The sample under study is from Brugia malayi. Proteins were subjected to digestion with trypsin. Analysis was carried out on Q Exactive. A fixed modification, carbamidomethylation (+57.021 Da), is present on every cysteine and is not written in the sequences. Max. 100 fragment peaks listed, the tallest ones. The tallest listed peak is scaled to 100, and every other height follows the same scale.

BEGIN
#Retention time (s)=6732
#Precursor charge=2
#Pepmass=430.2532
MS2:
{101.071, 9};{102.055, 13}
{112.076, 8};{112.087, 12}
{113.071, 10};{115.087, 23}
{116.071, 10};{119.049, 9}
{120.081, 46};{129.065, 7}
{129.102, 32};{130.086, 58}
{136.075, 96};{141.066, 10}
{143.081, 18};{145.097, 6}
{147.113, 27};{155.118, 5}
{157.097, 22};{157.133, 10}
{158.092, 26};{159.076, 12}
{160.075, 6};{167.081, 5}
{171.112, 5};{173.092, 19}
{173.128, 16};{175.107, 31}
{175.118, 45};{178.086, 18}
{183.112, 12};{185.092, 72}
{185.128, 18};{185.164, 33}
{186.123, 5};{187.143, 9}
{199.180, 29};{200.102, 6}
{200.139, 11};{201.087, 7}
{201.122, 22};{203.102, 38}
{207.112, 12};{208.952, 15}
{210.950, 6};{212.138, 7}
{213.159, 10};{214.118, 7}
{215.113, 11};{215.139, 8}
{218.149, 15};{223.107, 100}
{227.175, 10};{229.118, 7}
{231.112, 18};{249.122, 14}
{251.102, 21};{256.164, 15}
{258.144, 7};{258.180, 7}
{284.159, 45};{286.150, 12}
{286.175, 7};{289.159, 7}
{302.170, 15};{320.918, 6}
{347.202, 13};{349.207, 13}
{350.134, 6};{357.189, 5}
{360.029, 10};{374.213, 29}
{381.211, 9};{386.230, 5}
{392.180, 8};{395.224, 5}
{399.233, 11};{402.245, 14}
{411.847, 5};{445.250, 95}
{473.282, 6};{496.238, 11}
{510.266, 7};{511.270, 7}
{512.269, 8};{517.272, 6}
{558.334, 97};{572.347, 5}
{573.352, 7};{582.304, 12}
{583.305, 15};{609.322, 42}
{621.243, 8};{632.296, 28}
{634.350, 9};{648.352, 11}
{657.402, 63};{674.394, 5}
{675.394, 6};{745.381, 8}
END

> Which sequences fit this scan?
1. TTVLAAAGR: 99%

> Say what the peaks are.
m/z 558.33: y6
m/z 445.25: y5
m/z 185.09: b2-H2O
m/z 657.40: y7
m/z 175.12: y1
m/z 284.16: b3-H2O
m/z 203.10: b2
m/z 175.11: a2
m/z 374.21: y4
m/z 158.09: y1-NH3
m/z 256.16: internal-LAA
m/z 302.17: b3
m/z 112.09: imm. R-NH3
m/z 286.15: y3-NH3
m/z 215.11: y2-NH3
m/z 214.12: internal-AAA
m/z 200.10: internal-AAG
m/z 357.19: y4-NH3

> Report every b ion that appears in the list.
b2 and b3.